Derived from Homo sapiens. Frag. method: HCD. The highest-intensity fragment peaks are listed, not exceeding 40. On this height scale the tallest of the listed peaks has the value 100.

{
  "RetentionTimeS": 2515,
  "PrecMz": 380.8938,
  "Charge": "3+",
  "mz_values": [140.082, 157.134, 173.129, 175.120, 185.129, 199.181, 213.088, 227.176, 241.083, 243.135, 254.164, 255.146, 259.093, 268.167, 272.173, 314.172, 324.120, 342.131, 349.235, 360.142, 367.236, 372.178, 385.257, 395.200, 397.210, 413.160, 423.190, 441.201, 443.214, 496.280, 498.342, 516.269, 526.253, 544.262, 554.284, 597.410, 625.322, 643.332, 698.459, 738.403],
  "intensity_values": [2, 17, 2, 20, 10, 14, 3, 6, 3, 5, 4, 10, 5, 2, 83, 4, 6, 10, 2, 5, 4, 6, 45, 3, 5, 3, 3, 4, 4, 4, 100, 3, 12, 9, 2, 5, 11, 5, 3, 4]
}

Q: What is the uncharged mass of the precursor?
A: That works out to 1139.660 Da: (m/z − 1.00728) × 3.

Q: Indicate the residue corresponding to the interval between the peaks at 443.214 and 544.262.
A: Difference 101.048, in line with threonine (T) (residue mass 101.048).

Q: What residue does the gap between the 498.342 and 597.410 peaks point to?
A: The residue matching the gap of 99.068 is valine (V), residue mass 99.068.

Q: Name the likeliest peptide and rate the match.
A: ALEETVLIPR (confident)

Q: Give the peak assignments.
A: [(157.134, "a2"), (175.120, "y1"), (185.129, "b2"), (199.181, "internal-LI-28"), (227.176, "internal-LI"), (241.083, "internal-EE-18"), (243.135, "internal-LE"), (254.164, "y2-18"), (255.146, "y2-17"), (259.093, "internal-EE"), (272.173, "y2"), (314.172, "b3"), (342.131, "internal-EET-18"), (360.142, "internal-EET"), (372.178, "internal-LEE"), (385.257, "y3"), (443.214, "b4"), (498.342, "y4"), (516.269, "a5"), (526.253, "b5-18"), (544.262, "b5"), (597.410, "y5"), (625.322, "b6-18"), (643.332, "b6"), (698.459, "y6"), (738.403, "b7-18")]

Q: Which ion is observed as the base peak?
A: The m/z 498.342 peak is y4, meaning the last 4 residues (LIPR), charge 1+.

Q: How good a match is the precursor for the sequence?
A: The m/z should be 380.8923 in theory, so the error is +4.0 ppm.

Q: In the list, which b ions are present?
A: b2, b3, b4, b5 and b6.

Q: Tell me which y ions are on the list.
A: y1, y2, y3, y4, y5 and y6.